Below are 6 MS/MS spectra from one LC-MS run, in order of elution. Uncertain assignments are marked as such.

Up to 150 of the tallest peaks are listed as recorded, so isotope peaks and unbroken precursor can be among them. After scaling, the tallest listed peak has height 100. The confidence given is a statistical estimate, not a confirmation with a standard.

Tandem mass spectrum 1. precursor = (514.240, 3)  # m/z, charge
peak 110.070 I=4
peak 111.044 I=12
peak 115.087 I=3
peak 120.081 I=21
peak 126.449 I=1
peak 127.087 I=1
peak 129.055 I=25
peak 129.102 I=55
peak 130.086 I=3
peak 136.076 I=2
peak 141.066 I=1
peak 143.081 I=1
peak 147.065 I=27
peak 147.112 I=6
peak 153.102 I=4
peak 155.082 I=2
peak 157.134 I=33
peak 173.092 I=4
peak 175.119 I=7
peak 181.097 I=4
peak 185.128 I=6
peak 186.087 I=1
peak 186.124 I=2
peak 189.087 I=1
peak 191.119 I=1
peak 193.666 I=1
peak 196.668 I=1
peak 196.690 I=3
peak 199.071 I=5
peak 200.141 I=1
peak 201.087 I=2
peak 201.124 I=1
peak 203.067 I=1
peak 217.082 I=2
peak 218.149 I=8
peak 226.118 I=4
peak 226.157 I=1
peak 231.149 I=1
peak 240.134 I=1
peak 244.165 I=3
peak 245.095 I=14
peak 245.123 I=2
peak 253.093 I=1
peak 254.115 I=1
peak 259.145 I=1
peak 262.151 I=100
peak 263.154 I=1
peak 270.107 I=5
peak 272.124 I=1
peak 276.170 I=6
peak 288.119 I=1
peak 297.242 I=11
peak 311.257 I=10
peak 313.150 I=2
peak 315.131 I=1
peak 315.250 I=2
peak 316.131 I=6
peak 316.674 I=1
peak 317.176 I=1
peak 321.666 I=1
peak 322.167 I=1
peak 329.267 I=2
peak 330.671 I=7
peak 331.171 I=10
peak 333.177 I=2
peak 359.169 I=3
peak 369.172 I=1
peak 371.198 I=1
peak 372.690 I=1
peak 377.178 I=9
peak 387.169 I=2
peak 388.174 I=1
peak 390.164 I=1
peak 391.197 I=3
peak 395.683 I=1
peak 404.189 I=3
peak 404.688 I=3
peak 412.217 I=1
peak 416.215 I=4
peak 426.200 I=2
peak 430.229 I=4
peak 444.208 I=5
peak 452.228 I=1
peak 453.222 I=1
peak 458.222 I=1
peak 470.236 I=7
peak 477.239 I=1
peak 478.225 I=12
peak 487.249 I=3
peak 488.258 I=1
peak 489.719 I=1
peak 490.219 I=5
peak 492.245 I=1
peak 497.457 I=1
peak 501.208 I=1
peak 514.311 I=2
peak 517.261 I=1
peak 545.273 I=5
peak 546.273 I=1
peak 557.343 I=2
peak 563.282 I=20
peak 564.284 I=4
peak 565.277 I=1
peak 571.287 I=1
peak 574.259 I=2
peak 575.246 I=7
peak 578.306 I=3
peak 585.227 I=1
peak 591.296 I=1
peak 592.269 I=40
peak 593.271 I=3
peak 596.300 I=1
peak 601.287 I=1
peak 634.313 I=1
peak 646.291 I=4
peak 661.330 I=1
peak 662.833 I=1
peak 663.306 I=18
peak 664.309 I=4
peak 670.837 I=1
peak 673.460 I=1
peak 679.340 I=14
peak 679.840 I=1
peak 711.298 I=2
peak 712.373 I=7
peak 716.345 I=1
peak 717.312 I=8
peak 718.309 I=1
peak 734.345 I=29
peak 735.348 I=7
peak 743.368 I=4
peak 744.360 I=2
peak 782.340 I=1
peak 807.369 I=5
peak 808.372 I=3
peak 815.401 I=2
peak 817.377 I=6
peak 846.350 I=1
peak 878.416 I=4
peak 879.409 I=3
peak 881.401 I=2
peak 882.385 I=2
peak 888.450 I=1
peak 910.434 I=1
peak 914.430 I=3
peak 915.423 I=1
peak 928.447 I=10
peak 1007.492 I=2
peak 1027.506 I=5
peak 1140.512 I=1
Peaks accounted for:
175.119: y1 +R
262.151: y2 +S
377.178: y3 +N[Deamidated]
478.225: y4 +T
592.269: y5 +N
663.306: y6 +A
734.345: y7 +A
489.719: y9(2+) +PM[Oxidation]
276.170: b2 +FK
391.197: b3 +D
492.245: b4 +T
563.282: b5 +A
330.671: b6(2+) +P
807.369: b7 +M[Oxidation]
404.189: b7(2+)
878.416: b8 +A
245.123: y2-17
359.169: y3-18
574.259: y5-18
575.246: y5-17
717.312: y7-17
817.377: y8-64
914.430: y9-64
259.145: b2-17
545.273: b5-18
321.666: b6-18(2+)
743.368: b7-64
115.087: internal AA-28
143.081: internal AA
155.082: internal TA-18
173.092: internal TA
186.087: internal AN
189.087: internal DT-28
199.071: internal DT-18
203.067: internal N[Deamidated]S
217.082: internal DT
245.095: internal PM[Oxidation]
270.107: internal DTA-18
288.119: internal DTA
316.131: internal APM[Oxidation]
387.169: internal APM[Oxidation]A
416.215: internal KDTA
120.081: imm. F
263.154: y2 13C
388.174: internal APM[Oxidation]A 13C
546.273: b5-18 13C
564.284: b5 13C
593.271: y5 13C
664.309: y6 13C
718.309: y7-17 13C
735.348: y7 13C
808.372: b7 13C
Leading candidate: FKDTAPM[Oxidation]AANTN[Deamidated]SR
Chance of being right: 98%
Modified residues: oxidation on M7 and deamidation on N12
Bond coverage: 12 of 13
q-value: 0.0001
Protein match: Uncharacterized protein (SMACR_08461, A0A8S8ZEN4)
Species: Sordaria macrospora

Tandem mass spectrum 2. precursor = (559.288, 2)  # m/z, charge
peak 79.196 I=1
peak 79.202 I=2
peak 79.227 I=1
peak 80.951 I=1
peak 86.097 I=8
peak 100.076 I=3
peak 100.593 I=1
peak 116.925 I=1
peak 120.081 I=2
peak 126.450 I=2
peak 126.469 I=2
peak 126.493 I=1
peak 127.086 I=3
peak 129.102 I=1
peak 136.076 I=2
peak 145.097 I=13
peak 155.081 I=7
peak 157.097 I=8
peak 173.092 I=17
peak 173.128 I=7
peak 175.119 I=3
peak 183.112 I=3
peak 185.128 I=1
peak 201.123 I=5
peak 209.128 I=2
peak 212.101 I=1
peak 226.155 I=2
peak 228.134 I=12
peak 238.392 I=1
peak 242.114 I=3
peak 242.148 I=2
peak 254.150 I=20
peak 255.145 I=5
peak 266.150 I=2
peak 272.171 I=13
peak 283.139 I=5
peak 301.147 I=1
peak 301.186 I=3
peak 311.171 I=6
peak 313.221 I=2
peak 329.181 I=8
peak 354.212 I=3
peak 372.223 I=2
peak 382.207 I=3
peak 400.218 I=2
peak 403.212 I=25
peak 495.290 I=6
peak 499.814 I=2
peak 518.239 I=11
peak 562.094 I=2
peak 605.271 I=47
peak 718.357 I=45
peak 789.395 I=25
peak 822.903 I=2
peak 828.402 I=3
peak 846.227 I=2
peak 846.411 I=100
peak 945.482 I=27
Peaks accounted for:
175.119: y1 +R
272.171: y2 +P
403.212: y3 +M
518.239: y4 +D
605.271: y5 +S
718.357: y6 +L
789.395: y7 +A
945.482: y9 +VG
173.092: b2 +AT
329.181: b4 +VG
400.218: b5 +A
846.411: b9
255.145: y2-17
155.081: b2-18
254.150: b3-18
311.171: b4-18
382.207: b5-18
495.290: b6-18
145.097: a2
301.186: a4
372.223: a5
129.102: internal VG-28
157.097: internal VG
173.128: internal TV-28
183.112: internal TV-18
185.128: internal AL
201.123: internal TV
228.134: internal VGA
242.148: internal GAL
86.097: imm. L/I
Leading candidate: ATVGALSDMPR
Chance of being right: 99%
Modified residues: none
Bond coverage: 8 of 10
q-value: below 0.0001
Protein match: Uncharacterized protein (SMACR_01351, A0A8S8ZR45)
Species: Sordaria macrospora

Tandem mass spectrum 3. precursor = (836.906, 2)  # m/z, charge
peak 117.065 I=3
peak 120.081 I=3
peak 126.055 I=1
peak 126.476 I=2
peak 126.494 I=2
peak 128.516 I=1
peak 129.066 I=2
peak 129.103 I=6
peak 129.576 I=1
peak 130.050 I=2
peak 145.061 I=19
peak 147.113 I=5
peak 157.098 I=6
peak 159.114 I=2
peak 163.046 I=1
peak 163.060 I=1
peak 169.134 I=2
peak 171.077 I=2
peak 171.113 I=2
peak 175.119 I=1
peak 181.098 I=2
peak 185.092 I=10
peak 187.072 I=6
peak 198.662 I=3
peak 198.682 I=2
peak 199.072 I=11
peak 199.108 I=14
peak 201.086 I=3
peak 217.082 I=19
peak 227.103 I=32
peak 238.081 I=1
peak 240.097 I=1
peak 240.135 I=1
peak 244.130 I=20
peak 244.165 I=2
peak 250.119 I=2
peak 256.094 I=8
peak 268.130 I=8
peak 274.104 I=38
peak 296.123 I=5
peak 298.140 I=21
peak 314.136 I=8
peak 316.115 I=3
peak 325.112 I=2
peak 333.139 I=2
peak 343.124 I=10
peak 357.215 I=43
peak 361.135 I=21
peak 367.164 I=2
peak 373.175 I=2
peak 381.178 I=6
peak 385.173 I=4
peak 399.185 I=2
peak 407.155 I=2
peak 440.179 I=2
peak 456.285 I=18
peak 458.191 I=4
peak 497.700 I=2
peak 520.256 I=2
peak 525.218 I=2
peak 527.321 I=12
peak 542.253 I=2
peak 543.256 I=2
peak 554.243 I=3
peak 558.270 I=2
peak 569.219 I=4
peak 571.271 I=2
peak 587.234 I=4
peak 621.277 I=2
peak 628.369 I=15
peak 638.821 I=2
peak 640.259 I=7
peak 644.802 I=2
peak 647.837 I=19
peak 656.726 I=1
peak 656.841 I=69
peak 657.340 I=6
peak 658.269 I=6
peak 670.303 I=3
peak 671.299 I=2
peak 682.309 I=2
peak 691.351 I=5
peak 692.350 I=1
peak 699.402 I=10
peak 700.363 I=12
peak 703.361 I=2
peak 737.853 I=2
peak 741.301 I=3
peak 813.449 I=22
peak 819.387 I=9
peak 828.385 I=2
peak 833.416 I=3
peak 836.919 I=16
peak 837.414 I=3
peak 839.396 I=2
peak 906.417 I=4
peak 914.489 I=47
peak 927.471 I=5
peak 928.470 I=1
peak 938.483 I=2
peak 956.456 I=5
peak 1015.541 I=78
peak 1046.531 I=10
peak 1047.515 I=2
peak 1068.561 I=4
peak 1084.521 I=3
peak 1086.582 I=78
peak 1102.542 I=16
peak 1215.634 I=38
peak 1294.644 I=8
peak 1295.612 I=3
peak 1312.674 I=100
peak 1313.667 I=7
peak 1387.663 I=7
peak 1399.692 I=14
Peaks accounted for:
147.113: y1 +K
244.130: y2 +D[Dehydrated]
357.215: y3 +L
456.285: y4 +V
527.321: y5 +A
628.369: y6 +T
699.402: y7 +A
813.449: y8 +N
914.489: y9 +T
1015.541: y10 +T
1086.582: y11 +A
1215.634: y12 +E
1312.674: y13 +P
656.841: y13(2+)
1399.692: y14 +S
700.363: y14(2+)
145.061: b2 +SG
274.104: b3 +E
361.135: b4 +S
458.191: b5 +P
587.234: b6 +E
658.269: b7 +A
129.103: y1-18
227.103: y2-17
1068.561: y11-18
647.837: y13-18(2+)
691.351: y14-18(2+)
256.094: b3-18
343.124: b4-18
440.179: b5-18
569.219: b6-18
640.259: b7-18
741.301: b8-18
117.065: a2
333.139: a4
828.385: precursor-17(2+)
157.098: internal SP-28
171.113: internal AV
185.092: internal SP
187.072: internal GE
199.072: internal ES-18
201.086: internal EA
217.082: internal ES
296.123: internal ESP-18
298.140: internal PEA
314.136: internal ESP
385.173: internal SPEA
657.340: y13(2+) 13C
1313.667: y13 13C
Leading candidate: SGESPEATTNATAVLD[Dehydrated]K
Chance of being right: 90%
Modified residues: dehydration on D16
Bond coverage: 15 of 16
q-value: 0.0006
Protein match: Uncharacterized protein (SMACR_06292, A0A8S8ZWH9)
Species: Sordaria macrospora

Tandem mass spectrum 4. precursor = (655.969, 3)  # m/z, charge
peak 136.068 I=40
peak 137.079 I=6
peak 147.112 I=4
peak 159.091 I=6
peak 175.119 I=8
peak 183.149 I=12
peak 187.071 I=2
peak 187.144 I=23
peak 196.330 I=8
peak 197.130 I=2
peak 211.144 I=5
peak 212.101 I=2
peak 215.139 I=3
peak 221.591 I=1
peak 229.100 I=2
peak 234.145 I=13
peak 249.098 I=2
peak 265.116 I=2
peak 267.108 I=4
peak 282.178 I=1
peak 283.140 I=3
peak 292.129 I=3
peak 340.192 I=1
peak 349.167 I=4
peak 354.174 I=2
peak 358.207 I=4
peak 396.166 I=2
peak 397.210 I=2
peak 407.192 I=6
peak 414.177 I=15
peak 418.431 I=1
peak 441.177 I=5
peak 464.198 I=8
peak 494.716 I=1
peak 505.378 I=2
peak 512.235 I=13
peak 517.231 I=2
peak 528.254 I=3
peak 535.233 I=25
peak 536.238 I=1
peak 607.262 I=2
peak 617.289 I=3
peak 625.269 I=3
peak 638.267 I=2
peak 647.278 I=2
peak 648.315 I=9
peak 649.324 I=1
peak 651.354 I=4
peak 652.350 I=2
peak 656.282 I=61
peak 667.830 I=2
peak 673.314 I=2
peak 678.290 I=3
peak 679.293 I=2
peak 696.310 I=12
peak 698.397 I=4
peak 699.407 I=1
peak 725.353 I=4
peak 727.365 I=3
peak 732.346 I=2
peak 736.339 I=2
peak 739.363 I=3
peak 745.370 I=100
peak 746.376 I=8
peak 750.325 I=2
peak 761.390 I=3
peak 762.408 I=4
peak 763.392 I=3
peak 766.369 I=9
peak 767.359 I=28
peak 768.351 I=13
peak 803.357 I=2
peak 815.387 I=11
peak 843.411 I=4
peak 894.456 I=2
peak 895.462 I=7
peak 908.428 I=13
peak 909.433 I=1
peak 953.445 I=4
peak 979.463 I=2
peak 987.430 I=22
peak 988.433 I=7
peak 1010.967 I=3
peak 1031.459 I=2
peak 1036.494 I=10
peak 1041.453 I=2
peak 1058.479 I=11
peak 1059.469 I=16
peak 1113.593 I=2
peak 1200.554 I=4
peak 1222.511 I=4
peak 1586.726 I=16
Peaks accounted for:
147.112: y1 +K
234.145: y2 +S
349.167: y3 +D
464.198: y4 +N[Deamidated]
535.233: y5 +A
648.315: y6 +I
745.370: y7 +P
908.428: y8 +Y
979.463: y9 +A
1036.494: y10 +G
267.108: b2 +EH
414.177: b3 +F
625.269: b5 +PN
696.310: b6 +A
987.430: b9 +AYG
1058.479: b10 +A
517.231: y5-18
727.365: y7-18
768.351: y15-17(2+)
249.098: b2-18
396.166: b3-18
607.262: b5-18
678.290: b6-18
750.325: b7-17
1041.453: b10-17
183.149: internal PI-28
187.071: internal AN[Deamidated]
211.144: internal PI
212.101: internal PN
282.178: internal PIA
283.140: internal PNA
292.129: internal AYG
354.174: internal PNAA
397.210: internal PIAN[Deamidated]
512.235: internal PIAN[Deamidated]D
536.238: y5 13C
649.324: y6 13C
679.293: b6-18 13C
746.376: y7 13C
909.433: y8 13C
988.433: b9 13C
Leading candidate: EHFPNAAYGAYPIAN[Deamidated]DSK
Chance of being right: 99%
Modified residues: deamidation on N15
Bond coverage: 14 of 17
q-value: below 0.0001
Protein match: F-actin-capping protein subunit alpha (SMACR_06334, A0A8S8ZZZ7)
Species: Sordaria macrospora

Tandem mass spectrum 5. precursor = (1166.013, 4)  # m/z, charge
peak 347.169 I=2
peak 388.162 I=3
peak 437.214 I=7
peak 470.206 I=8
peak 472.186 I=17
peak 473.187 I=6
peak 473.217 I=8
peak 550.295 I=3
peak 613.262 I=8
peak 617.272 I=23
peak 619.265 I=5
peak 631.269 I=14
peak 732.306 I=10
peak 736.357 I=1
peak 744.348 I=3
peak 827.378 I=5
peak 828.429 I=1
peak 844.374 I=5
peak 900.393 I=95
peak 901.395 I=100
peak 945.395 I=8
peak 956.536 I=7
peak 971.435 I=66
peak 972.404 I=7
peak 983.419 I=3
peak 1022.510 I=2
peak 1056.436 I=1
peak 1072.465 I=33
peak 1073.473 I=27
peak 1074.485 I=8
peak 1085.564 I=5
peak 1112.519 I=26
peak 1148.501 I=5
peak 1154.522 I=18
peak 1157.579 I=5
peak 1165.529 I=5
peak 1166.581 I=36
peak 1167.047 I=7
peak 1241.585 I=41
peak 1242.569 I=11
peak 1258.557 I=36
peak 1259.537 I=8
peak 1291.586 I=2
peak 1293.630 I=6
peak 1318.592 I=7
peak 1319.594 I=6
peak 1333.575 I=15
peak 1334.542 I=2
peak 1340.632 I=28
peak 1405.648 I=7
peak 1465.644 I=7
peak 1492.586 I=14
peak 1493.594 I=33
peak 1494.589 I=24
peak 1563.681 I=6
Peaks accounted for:
470.206: y3 +C[Carbamidomethyl]YK
617.272: y4 +F
732.306: y5 +D
900.393: y7 +PA
971.435: y8 +A
1072.465: y9 +T
1258.557: y10 +W
1405.648: y11 +F
1563.681: y13 +TG
388.162: b3 +C[Carbamidomethyl]VQ
1333.575: b11
1493.594: b12 +C[Carbamidomethyl]
1056.436: b17(2+)
1340.632: y24-17(2+)
347.169: internal QFA
472.186: internal PDMQ
631.269: internal PPYDGT
473.187: internal PDMQ 13C
901.395: y7 13C
1073.473: y9 13C
1074.485: y9 13C2
1494.589: b12 13C
Leading candidate: C[Carbamidomethyl]VQC[Carbamidomethyl]LSGHYN[Deamidated]LC[Carbamidomethyl]PDMQFAATPPYDGTLTGFWTAPADFC[Carbamidomethyl]YK
Chance of being right: 50%
Other candidates: C[Carbamidomethyl]VQC[Carbamidomethyl]LSGHYNLC[Carbamidomethyl]PDMQFAATPPYDGTLTGFWTAPADFC[Carbamidomethyl]YK picked at isotope +1 (35%)
The extra dalton could be deamidation or an isotope peak.
Protein match: L-arabinitol 4-dehydrogenase (SMACR_01577, A0A8S9A1I1)
Species: Sordaria macrospora

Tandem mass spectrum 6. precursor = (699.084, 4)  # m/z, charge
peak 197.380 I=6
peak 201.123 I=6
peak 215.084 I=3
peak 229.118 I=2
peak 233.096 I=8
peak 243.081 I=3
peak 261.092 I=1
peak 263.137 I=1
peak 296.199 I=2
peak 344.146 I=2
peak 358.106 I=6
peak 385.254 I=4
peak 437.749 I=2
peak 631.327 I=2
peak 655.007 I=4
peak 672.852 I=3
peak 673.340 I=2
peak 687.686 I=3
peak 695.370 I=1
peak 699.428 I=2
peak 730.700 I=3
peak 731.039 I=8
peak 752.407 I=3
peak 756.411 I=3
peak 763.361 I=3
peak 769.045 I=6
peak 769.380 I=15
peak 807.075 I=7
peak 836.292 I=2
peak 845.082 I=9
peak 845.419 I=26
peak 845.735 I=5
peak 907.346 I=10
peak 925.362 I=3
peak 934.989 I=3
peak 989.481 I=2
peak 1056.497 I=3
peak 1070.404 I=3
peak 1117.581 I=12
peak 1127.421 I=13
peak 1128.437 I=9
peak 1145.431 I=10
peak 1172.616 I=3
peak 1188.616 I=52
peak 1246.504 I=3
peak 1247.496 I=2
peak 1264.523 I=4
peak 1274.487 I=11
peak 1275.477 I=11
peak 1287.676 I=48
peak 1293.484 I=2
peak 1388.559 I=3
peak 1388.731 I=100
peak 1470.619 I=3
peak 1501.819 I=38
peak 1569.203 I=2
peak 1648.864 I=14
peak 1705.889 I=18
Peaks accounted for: none made
Leading candidate: none found

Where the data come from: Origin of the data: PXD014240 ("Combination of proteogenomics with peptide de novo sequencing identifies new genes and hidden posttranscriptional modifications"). The sample originates from Sordaria macrospora. Conditions of this sample: strain: R19027 (wild type); genotype: wild type; genome: PRJNA391581; material: mycelium; time: 7 days; medium: BMM liquid medium; method: trypsin digestion, pH 8. Enzymatic digestion was performed using trypsin.